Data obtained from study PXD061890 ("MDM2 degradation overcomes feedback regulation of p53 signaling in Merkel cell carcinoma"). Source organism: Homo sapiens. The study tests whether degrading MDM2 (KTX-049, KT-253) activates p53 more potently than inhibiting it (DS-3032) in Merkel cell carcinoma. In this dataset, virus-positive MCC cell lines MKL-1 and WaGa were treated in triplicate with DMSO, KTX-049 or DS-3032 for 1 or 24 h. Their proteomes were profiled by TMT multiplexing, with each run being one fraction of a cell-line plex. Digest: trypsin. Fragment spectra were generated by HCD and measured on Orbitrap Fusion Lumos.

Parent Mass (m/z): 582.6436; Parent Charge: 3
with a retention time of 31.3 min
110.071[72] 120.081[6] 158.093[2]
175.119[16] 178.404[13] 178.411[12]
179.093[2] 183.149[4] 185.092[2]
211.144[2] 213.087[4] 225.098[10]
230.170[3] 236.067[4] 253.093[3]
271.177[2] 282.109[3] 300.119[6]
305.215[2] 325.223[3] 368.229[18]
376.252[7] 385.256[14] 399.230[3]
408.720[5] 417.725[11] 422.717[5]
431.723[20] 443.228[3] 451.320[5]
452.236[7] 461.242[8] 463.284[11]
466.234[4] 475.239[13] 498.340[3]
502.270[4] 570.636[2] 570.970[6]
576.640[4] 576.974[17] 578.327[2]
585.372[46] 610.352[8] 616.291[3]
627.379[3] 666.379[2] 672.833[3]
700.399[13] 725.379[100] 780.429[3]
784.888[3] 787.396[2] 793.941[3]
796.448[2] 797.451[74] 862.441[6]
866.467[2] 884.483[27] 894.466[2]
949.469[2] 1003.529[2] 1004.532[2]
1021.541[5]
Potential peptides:
1) [TMTpro]-ASFDHSPDSLPLR (high, 99%)
PTMs: a TMTpro tag on the N-terminus; Calculated mass: 1744.9069 Da; Mass error: +1.2 ppm; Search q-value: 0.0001; Source protein: Lysine-specific histone demethylase 2 (KDM1B, Q8NB78); Protein's organism: Homo sapiens; Neutral mass: 1744.909 Da; Residues whose order the peaks leave open: P11-L12
Labelled peaks:
* 175.119 = y1
* 385.256 = y3
* 498.340 = y4
* 585.372 = y5
* 700.399 = y6
* 797.451 = y7
* 399.230 = y7²⁺
* 884.483 = y8
* 1021.541 = y9
* 376.252 = b1
* 463.284 = b2
* 610.352 = b3
* 725.379 = b4
* 862.441 = b5
* 431.723 = b5²⁺
* 949.469 = b6
* 475.239 = b6²⁺
* 158.093 = y1-NH3
* 271.177 = y2-NH3
* 368.229 = y3-NH3
* 780.429 = y7-NH3
* 866.467 = y8-H2O
* 1003.529 = y9-H2O
* 502.270 = y9-H2O²⁺
* 422.717 = b5-H2O²⁺
* 466.234 = b6-H2O²⁺
* 576.640 = p-H2O³⁺
* 183.149 = int(LP-CO)
* 185.092 = int(SP)
* 211.144 = int(LP)
* 213.087 = int(PD)
* 225.098 = int(HS)
* 253.093 = int(DH)
* 282.109 = int(SPD-H2O)
* 300.119 = int(SPD)
* 110.071 = immonium H
* 120.081 = immonium F
* 305.215 = intact tag
* 1004.532 = y9-H2O 13C